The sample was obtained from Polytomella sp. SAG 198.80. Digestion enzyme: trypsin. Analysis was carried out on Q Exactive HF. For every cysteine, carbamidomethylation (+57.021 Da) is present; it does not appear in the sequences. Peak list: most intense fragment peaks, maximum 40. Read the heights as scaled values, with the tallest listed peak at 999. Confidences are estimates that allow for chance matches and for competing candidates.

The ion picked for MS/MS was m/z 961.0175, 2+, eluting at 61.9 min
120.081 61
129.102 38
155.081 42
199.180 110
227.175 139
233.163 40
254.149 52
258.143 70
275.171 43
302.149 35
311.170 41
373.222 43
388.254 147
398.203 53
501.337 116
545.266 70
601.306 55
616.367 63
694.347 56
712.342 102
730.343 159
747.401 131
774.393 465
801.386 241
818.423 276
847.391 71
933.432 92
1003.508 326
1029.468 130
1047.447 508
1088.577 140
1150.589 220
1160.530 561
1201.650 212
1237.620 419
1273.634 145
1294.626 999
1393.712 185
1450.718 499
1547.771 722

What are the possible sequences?
LIFPGVGSFGQAMDILQK, very high

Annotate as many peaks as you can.
imm(F)	120.081
y1-H2O+	129.102
internal PG	155.081
a2+	199.180
b2+	227.175
internal PGV	254.149
y2-NH3+	258.143
y2+	275.171
internal FPG	302.149
internal PGVG	311.170
y3+	388.254
internal PGVGS	398.203
y4+	501.337
internal PGVGSF	545.266
y5+	616.367
y6+	747.401
y15++	774.393
y9+	1003.508
y10+	1150.589
y11+	1237.620
y12+	1294.626
y13+	1393.712
y14+	1450.718
y15+	1547.771

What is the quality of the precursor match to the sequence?
Calculated m/z 961.0162 implies an error of +1.3 ppm.

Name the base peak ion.
At m/z 1294.626: y12+, corresponding to the last 12 residues (GSFGQAMDILQK), charge 1+.